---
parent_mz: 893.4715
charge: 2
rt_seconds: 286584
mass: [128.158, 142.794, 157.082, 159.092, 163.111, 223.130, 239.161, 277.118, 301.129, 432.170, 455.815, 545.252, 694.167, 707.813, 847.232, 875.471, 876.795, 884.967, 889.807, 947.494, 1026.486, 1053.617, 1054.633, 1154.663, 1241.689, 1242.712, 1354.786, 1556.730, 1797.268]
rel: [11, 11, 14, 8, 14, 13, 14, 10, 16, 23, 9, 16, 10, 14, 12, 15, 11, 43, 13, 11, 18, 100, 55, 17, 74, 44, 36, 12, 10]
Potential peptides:
- WGGMISTPDAVLQAVIK (0.90)
Modifications: none | Elemental formula: C81H132N20O23S | Mass error: -11.8 ppm | Backbone bonds with an ion: 5 of 16 | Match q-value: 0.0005 | Taxon: Homo sapiens
Fragment annotation: Imm-W (159.092) | b3 (301.129) | b4 (432.170) | b5 (545.252) | prec-NH3++ (884.967) | y10 (1053.617) | y11 (1154.663) | y12 (1241.689) | y13 (1354.786)

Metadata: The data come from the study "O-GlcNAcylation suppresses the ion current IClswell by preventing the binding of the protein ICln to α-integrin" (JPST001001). The sample was sourced from Homo sapiens. The peptides result from digestion with trypsin. The peptides were measured on Q Exactive.